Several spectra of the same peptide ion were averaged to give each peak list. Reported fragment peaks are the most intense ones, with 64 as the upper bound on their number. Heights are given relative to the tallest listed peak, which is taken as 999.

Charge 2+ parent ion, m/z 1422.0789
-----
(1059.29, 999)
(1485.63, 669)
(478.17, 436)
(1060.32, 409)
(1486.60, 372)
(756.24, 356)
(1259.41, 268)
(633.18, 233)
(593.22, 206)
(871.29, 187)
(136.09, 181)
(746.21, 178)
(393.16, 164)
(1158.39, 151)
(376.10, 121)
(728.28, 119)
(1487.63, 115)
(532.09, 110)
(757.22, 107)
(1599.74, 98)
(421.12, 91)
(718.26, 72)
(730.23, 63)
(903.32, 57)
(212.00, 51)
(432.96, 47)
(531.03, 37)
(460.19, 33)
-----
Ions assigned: {"136.09": "immonium Y", "393.16": "a4", "421.12": "b4", "460.19": "y4-H2O", "478.17": "y4", "532.09": "b5-H2O", "593.22": "y5", "633.18": "b6-H2O", "746.21": "b7-H2O", "756.24": "y6", "757.22": "y6 iso1", "871.29": "y7", "1059.29": "y9", "1060.32": "y9 iso1", "1158.39": "y10", "1259.41": "y11", "1485.63": "y13", "1486.60": "y13 iso1", "1599.74": "y14"}
Peptide: EAGYETIMM[Oxidation]N[Deamidated]SNPETVSTDYDTSDR (confidence 45%); alternatively EAGYETIM[Oxidation]MN[Deamidated]SNPETVSTDYDTSDR (confidence 25%); alternatively EAGYETIMM[Oxidation]NSN[Deamidated]PETVSTDYDTSDR (confidence 20%)
Localization is not certain.

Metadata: organism=Zea mays. The method of fragmentation was HCD. The fragment scans are low resolution (about ±0.5 m/z).